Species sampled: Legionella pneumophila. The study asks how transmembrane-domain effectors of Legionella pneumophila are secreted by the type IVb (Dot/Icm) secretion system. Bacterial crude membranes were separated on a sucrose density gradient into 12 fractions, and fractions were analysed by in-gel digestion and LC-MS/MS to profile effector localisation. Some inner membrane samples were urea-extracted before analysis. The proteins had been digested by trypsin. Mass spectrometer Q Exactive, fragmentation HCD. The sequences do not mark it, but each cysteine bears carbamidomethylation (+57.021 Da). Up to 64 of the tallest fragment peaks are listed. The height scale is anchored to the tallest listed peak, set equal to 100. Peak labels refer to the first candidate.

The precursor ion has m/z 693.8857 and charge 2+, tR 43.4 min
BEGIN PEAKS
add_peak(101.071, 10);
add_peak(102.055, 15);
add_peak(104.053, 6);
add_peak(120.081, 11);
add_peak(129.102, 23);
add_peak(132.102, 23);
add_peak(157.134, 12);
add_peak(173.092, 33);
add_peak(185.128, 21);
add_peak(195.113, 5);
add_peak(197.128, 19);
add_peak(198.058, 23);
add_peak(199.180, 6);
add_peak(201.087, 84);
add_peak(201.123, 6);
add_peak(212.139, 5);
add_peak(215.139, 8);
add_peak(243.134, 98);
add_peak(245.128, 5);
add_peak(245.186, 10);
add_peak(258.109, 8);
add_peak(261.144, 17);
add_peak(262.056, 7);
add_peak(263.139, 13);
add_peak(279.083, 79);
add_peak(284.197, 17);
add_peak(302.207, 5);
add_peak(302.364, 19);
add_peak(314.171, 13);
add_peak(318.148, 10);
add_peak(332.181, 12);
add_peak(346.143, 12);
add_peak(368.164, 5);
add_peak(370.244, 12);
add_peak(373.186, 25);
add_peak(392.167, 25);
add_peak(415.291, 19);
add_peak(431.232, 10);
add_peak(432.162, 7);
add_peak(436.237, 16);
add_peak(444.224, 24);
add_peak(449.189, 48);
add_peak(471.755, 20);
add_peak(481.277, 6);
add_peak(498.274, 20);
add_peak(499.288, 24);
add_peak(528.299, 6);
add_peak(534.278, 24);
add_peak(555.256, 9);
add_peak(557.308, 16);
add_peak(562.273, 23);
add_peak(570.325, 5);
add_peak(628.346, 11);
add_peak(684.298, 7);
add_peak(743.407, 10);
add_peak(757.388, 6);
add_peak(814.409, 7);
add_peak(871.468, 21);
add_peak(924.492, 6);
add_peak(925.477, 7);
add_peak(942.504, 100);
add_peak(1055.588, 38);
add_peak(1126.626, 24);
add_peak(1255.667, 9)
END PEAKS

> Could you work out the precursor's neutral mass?
Neutral mass = 2 × (m/z − 1.00728) = 1385.757 Da.

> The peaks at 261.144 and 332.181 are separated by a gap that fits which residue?
Delta = 71.037; match: alanine (A) (residue mass 71.037).

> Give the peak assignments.
ion	m/z
y1 +L	132.102
y2 +E	261.144
y3 +A	332.181
b3 +KIQ	370.244
b4 +E	499.288
b6 +PF	743.407
b7 +Q	871.468
b7(2+)	436.237
b8 +A	942.504
b8(2+)	471.755
b9 +I	1055.588
b9(2+)	528.299
b10 +A	1126.626
b11 +E	1255.667
y2-H2O	243.134
y3-H2O	314.171
b4-H2O	481.277
b8-H2O	924.492
b8-NH3	925.477
int(PFQ)	373.186
int(PFQA)	444.224
int(PFQAI)	557.308
int(PFQAIA)	628.346
imm(Q)	101.071
imm(E)	102.055
imm(F)	120.081

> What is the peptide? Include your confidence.
KIQEPFQAIAEL, 0.99

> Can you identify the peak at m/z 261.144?
The identity of the m/z 261.144 peak is y2: the last 2 residues (EL), charge 1+.